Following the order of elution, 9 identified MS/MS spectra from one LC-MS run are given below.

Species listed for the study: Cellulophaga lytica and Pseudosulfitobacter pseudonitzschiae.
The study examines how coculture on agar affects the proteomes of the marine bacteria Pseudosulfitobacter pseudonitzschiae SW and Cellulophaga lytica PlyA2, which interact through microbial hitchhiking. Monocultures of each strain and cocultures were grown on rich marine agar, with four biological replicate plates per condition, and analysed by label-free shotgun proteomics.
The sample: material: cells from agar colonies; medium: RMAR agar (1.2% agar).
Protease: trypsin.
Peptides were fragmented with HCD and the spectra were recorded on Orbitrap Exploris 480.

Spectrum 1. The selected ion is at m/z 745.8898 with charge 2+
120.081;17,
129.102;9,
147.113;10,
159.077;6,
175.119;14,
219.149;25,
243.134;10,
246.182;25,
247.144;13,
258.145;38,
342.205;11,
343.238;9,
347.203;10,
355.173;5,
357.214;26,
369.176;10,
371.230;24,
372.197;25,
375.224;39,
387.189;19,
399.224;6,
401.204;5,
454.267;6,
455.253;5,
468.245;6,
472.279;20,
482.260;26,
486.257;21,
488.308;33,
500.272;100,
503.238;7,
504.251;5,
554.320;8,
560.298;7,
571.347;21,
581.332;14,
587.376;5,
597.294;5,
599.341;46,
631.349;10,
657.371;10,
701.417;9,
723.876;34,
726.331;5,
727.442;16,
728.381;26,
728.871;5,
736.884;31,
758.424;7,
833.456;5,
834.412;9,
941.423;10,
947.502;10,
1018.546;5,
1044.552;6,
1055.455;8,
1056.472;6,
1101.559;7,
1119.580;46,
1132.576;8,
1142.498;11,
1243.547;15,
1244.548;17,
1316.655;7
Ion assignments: 175.119 [y1 +R] | 657.371 [y6] | 758.424 [y7 +T] | 1119.580 [y10 +PTY] | 560.298 [y10 2+] | 159.077 [b2 +AS] | 372.197 [b4 +GR] | 834.412 [b8] | 1044.552 [b10 +PL] | 1101.559 [b11 +G] | 1316.655 [b13 +TN] | 355.173 [b4-NH3] | 736.884 [prec-H2O 2+]
Best candidate: ASGRPTYTPLGTNR, probability 0.99
Calculated mass: 1489.7637 Da; Cleavages seen: 7 of 13; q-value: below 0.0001
Likely interfering peptide: VFTSNSQEDYATK (2+, m/z 745.34): 147.113 [y1] | 247.144 [b2] | 482.260 [y4] | 726.331 [y6] | 941.423 [y8] | 1142.498 [y10] | 1243.547 [y11]

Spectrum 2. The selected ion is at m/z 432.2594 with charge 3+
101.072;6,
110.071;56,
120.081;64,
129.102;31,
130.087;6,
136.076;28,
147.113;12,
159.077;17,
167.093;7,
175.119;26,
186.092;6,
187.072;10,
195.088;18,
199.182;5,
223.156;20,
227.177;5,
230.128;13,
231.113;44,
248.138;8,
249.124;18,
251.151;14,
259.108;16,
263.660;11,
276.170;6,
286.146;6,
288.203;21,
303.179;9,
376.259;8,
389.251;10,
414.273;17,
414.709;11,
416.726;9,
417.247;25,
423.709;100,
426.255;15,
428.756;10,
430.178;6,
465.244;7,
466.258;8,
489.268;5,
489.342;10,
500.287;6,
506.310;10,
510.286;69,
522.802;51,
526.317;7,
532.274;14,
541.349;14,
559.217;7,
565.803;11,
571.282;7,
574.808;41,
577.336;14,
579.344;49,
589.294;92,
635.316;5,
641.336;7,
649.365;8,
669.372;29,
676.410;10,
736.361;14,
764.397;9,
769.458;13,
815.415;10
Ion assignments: 175.119 [y1 +R] | 276.170 [y2 +T] | 389.251 [y3 +I] | 526.317 [y4 +H] | 263.660 [y4 2+] | 641.336 [y5 +D] | 541.349 [b5] | 769.458 [b7 +LD] | 426.255 [prec-H2O 3+] | 110.071 [imm. H]
Best candidate: TRLVALDHITR, probability 0.90
Calculated mass: 1293.7517 Da; Cleavages seen: 6 of 10; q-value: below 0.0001

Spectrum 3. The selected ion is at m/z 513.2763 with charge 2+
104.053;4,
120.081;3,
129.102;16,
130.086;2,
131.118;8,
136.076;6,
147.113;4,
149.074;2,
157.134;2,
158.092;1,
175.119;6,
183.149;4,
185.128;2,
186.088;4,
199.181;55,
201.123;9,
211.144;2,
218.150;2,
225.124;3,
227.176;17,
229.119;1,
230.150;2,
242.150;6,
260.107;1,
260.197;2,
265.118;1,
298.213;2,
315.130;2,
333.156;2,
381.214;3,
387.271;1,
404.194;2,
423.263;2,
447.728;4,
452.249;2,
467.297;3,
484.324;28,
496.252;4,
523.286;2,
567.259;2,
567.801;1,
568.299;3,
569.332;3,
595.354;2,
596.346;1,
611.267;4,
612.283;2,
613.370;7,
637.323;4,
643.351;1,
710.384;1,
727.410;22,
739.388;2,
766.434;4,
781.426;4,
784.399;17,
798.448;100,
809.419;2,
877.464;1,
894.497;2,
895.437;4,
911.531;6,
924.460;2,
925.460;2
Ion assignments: 147.113 [y1 +K] | 218.150 [y2 +A] | 381.214 [y3 +Y] | 452.249 [y4 +A] | 523.286 [y5 +A] | 637.323 [y6 +N] | 784.399 [y7 +F] | 242.150 [b2 +LQ] | 129.102 [y1-H2O] | 130.086 [y1-NH3] | 201.123 [y2-NH3] | 895.437 [y8-NH3] | 225.124 [b2-NH3] | 120.081 [imm. F] | 136.076 [imm. Y]
Best candidate: LQFNAAYAK, probability 0.99
Calculated mass: 1024.5342 Da; Cleavages seen: 7 of 8; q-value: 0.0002
Likely interfering peptide: LIANEPLVR (2+, m/z 512.82): 175.119 [y1] | 227.176 [b2] | 298.213 [b3] | 387.271 [y3] | 484.324 [y4] | 613.370 [y5] | 727.410 [y6] | 798.448 [y7] | 911.531 [y8]

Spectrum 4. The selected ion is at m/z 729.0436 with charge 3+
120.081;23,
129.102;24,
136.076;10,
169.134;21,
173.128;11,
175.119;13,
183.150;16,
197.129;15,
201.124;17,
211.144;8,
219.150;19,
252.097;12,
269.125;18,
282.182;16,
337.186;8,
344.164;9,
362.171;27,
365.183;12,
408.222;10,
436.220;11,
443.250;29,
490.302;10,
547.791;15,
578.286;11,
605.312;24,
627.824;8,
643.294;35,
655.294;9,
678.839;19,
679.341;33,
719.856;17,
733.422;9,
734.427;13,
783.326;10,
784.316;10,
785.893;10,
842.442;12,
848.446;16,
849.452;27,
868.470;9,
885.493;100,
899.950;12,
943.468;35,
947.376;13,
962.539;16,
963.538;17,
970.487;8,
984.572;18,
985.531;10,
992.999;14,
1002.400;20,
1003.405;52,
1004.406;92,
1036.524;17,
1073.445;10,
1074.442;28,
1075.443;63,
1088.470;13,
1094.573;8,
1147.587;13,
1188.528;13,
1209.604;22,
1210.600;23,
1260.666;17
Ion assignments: 885.493 [y8] | 443.250 [y8 2+] | 984.572 [y9 +V] | 785.893 [y14 2+] | 842.442 [y15 2+ +L] | 899.950 [y16 2+ +D] | 943.468 [y17 2+ +S] | 992.999 [y18 2+ +V] | 1036.524 [y19 2+ +S] | 201.124 [b2 +LS] | 1088.470 [b10] | 129.102 [y1-H2O] | 868.470 [y8-NH3] | 719.856 [y13-NH3 2+] | 282.182 [b3-H2O] | 173.128 [a2]
Best candidate: LSVSDLDNEDIVPNSGINRK, probability 0.90
Calculated mass: 2184.1022 Da; Cleavages seen: 9 of 19; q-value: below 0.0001

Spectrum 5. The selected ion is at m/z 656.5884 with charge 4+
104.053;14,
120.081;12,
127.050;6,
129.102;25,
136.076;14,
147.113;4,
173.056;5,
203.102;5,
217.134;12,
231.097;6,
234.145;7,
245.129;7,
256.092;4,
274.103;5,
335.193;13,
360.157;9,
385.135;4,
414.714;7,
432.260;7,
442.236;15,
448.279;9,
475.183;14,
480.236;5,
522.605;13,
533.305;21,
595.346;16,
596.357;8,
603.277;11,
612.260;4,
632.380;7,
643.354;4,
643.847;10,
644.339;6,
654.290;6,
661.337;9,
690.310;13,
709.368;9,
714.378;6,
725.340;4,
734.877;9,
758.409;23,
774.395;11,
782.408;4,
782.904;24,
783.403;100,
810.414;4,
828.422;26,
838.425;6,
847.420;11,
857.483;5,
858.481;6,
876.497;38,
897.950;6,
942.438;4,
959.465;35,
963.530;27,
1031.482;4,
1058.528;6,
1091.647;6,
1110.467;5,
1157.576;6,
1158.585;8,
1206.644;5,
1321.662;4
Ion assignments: 432.260 [y4] | 533.305 [y5 +T] | 632.380 [y6 +V] | 876.497 [y8 +PF] | 963.530 [y9 +S] | 1206.644 [y11 +DK] | 1321.662 [y12 +D] | 661.337 [y12 2+] | 734.877 [y13 2+ +F] | 783.403 [y14 2+ +P] | 522.605 [y14 3+] | 714.378 [b7] | 828.422 [b8 +N] | 414.714 [b8 2+] | 959.465 [b9 +M] | 480.236 [b9 2+] | 1058.528 [b10 +V] | 858.481 [y8-H2O] | 774.395 [y14-H2O 2+] | 810.414 [b8-H2O] | 942.438 [b9-NH3] | 217.134 [int. PF-CO] | 245.129 [int. PF] | 360.157 [int. PFD] | 475.183 [int. PFDD] | 603.277 [int. PFDDK] | 690.310 [int. PFDDKS] | 104.053 [imm. M] | 120.081 [imm. F]
Best candidate: ADITANKNMVPFDDKSPFVTSGIR, probability 0.99
Calculated mass: 2622.3112 Da; Cleavages seen: 12 of 23; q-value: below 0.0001
Likely interfering peptide: GDTEFMKGDQVYFITSK (3+, m/z 655.98): 147.113 [y1] | 173.056 [b2] | 234.145 [y2] | 274.103 [b3] | 335.193 [y3] | 448.279 [y4] | 595.346 [y5] | 758.409 [y6] | 857.483 [y7]

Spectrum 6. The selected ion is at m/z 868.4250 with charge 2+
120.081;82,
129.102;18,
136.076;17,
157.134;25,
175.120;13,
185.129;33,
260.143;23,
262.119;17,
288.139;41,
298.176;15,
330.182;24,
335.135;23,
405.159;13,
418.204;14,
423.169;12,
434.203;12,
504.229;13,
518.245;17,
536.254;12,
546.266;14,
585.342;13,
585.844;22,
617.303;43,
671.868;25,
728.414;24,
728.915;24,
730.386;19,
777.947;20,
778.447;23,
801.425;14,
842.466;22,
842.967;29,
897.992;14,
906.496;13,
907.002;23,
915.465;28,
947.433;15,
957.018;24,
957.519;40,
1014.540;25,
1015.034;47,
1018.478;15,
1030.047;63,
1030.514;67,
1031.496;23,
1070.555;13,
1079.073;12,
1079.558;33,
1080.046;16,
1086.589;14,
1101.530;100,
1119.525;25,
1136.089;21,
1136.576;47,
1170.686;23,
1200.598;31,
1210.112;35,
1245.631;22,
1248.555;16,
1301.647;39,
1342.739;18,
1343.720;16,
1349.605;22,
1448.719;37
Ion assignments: 175.120 [y1 +R] | 418.204 [y4 +AGD] | 546.266 [y5 +Q] | 617.303 [y6 +A] | 730.386 [y7 +I] | 801.425 [y8 +A] | 915.465 [y9 +N] | 1101.530 [y11 +AD] | 1200.598 [y12 +V] | 1301.647 [y13 +T] | 1448.719 [y14 +F] | 288.139 [b2 +IC[+71.0371]] | 536.254 [b4 +FT] | 518.245 [b4-H2O] | 260.143 [a2] | 405.159 [int. C[+71.0371]FT-H2O] | 423.169 [int. C[+71.0371]FT] | 120.081 [imm. F]
Best candidate: IC[+71.0371]FTVADNAIAQAGDR, probability 0.90

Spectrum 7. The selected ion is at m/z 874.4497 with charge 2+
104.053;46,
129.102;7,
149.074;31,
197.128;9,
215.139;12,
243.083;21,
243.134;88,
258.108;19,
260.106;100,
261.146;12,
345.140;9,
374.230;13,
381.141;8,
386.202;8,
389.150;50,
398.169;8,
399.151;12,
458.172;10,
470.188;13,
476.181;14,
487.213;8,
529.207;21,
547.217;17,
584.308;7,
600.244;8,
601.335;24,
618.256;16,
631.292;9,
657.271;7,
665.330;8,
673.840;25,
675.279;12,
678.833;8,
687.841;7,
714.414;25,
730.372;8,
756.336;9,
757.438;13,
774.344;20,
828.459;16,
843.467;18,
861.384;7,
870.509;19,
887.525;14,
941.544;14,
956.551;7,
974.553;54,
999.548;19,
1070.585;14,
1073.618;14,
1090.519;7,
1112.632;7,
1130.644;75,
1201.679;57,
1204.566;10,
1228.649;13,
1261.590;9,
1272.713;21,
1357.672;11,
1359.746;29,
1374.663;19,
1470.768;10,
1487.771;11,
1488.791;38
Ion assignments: 261.146 [y2 +EL] | 374.230 [y3 +L] | 887.525 [y8] | 974.553 [y9 +S] | 1073.618 [y10 +V] | 1130.644 [y11 +G] | 1201.679 [y12 +A] | 601.335 [y12 2+] | 1272.713 [y13 +A] | 1359.746 [y14 +S] | 1488.791 [y15 +E] | 260.106 [b2 +MQ] | 389.150 [b3 +E] | 476.181 [b4 +S] | 547.217 [b5 +A] | 618.256 [b6 +A] | 675.279 [b7 +G] | 774.344 [b8 +V] | 861.384 [b9 +S] | 1090.519 [b11 +KT] | 1204.566 [b12 +N] | 1261.590 [b13 +G] | 631.292 [b13 2+] | 1374.663 [b14 +L] | 687.841 [b14 2+] | 1487.771 [b15 +L] | 243.134 [y2-H2O] | 956.551 [y9-H2O] | 1112.632 [y11-H2O] | 1470.768 [y15-H2O] | 243.083 [b2-NH3] | 458.172 [b4-H2O] | 529.207 [b5-H2O] | 600.244 [b6-H2O] | 657.271 [b7-H2O] | 756.336 [b8-H2O] | 678.833 [b14-H2O 2+] | 258.108 [int. QE] | 345.140 [int. QES] | 386.202 [int. TNGL] | 104.053 [imm. M]
Best candidate: MQESAAGVSKTNGLLEL, probability 0.99
Calculated mass: 1746.8822 Da; Cleavages seen: 13 of 16; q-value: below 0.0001

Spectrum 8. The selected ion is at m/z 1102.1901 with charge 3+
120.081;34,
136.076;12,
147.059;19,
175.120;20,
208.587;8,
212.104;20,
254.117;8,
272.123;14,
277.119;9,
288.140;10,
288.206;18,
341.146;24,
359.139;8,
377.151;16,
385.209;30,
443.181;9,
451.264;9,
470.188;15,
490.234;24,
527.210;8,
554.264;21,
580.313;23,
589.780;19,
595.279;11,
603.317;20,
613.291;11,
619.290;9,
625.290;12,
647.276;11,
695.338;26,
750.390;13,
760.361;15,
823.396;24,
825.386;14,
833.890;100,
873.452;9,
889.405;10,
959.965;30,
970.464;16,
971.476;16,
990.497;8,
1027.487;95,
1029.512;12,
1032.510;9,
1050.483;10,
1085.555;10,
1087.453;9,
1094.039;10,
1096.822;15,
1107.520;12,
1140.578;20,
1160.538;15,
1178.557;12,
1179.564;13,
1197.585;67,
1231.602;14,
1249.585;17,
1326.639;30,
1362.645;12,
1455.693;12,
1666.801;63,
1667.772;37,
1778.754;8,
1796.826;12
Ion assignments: 175.120 [y1 +R] | 288.206 [y2 +L] | 451.264 [y3 +Y] | 580.313 [y4 +E] | 695.338 [y5 +D] | 823.396 [y6 +Q] | 970.464 [y7 +F] | 1027.487 [y8 +G] | 1140.578 [y9 +L] | 1197.585 [y10 +G] | 1326.639 [y11 +E] | 1455.693 [y12 +E] | 1666.801 [y14 +PN] | 833.890 [y14 2+] | 377.151 [b3 +TTC[+71.0371]] | 490.234 [b4 +I] | 603.317 [b5 +I] | 750.390 [b6 +F] | 1050.483 [b10] | 1107.520 [b11 +G] | 1178.557 [b12 +A] | 1249.585 [b13 +A] | 1179.564 [y10-H2O] | 825.386 [y14-NH3 2+] | 889.405 [y15-H2O 2+] | 359.139 [b3-H2O] | 1160.538 [b12-H2O] | 1231.602 [b13-H2O] | 212.104 [int. PN] | 277.119 [int. FE] | 288.140 [int. C[+71.0371]I] | 341.146 [int. EPN] | 470.188 [int. EPNE] | 527.210 [int. PNEEG] | 120.081 [imm. F] | 136.076 [imm. Y]
Best candidate: TTC[+71.0371]IIFGDGAGAALFEPNEEGLGFQDEYLR, probability 0.90

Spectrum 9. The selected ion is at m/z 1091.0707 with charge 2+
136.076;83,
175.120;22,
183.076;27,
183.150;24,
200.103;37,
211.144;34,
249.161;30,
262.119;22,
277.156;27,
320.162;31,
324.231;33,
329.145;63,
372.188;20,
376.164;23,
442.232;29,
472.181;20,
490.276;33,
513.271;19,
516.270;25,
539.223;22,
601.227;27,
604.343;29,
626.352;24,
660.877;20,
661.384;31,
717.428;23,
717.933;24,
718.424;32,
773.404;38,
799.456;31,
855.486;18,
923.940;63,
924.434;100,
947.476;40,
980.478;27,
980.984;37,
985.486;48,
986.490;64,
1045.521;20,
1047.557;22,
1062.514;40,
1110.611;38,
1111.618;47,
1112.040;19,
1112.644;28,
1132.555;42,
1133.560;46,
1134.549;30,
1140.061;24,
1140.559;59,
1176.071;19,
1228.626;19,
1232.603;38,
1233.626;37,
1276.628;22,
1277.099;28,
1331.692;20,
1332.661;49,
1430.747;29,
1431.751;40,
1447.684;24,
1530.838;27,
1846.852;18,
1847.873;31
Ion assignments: 175.120 [y1 +R] | 947.476 [y8] | 1232.603 [y11 +DAV] | 1331.692 [y12 +V] | 1430.747 [y13 +V] | 262.119 [b2 +NF] | 376.164 [b3 +N] | 539.223 [b4 +Y] | 136.076 [imm. Y] | 1431.751 [y13 isotope]
Best candidate: NFNYLVVVDAVGNTMLQQR, probability 0.90
Calculated mass: 2180.1048 Da; Cleavages seen: 8 of 18; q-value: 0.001
Likely interfering peptide: AQEIAIENKLPIIYLVDSAGVYLPMQDEIFPDKEHFGR (4+, m/z 1090.57): 200.103 [b2] | 329.145 [b3] | 442.232 [b4] | 513.271 [b5] | 516.270 [y4] | 626.352 [b6] | 773.404 [y6] | 985.486 [y8] | 1132.555 [y9]